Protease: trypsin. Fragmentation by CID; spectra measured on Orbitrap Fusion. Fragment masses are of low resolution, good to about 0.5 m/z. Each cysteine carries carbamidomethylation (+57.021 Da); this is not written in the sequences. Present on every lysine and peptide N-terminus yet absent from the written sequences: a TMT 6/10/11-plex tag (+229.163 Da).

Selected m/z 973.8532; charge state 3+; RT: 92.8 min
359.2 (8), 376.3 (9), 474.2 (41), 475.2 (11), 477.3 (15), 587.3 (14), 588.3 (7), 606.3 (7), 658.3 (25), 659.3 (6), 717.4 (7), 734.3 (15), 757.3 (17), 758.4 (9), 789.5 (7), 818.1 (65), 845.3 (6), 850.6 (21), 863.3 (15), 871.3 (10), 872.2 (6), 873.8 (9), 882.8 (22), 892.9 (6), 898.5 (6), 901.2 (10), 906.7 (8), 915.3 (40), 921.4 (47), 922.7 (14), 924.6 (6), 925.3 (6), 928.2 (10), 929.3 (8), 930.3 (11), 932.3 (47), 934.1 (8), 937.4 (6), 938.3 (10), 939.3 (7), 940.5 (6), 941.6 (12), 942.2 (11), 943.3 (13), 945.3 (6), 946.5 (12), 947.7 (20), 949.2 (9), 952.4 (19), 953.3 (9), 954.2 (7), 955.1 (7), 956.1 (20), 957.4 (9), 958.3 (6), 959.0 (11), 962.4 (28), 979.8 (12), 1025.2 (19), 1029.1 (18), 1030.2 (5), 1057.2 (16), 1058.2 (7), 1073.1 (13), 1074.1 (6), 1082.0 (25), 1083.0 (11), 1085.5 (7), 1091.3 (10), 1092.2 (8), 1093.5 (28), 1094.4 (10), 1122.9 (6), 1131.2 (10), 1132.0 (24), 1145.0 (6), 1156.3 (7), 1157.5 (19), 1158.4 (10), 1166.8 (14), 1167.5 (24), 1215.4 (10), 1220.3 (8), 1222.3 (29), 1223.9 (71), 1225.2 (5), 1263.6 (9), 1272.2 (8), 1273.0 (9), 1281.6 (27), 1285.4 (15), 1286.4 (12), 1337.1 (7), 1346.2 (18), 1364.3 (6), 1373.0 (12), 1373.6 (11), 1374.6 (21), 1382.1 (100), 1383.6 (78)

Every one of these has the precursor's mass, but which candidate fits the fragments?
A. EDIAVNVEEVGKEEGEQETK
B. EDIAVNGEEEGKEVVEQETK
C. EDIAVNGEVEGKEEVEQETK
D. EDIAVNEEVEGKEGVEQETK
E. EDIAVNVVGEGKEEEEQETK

C fits best.

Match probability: 99%
Ion assignments:
y1 376.3
y2 477.3
y3 606.3
y4 734.3
y5 863.3
y6 962.4
y9^2 789.5
y10^2 818.1
y11^2 882.8
y12^2 932.3
y14^2 1025.2
y15^2 1082.0
y16^2 1132.0
y17^2 1167.5
y18^2 1223.9
b2 474.2
b3 587.3
b4 658.3
b5 757.3
b6 871.3
b12^2 850.6
b13^2 915.3
b14^2 979.8
b15^2 1029.1
b16^2 1093.5
b17^2 1157.5
b18^2 1222.3
y4-NH3 717.4
b2+i 475.2
b4+i 659.3
b5+i 758.4
b6+i 872.2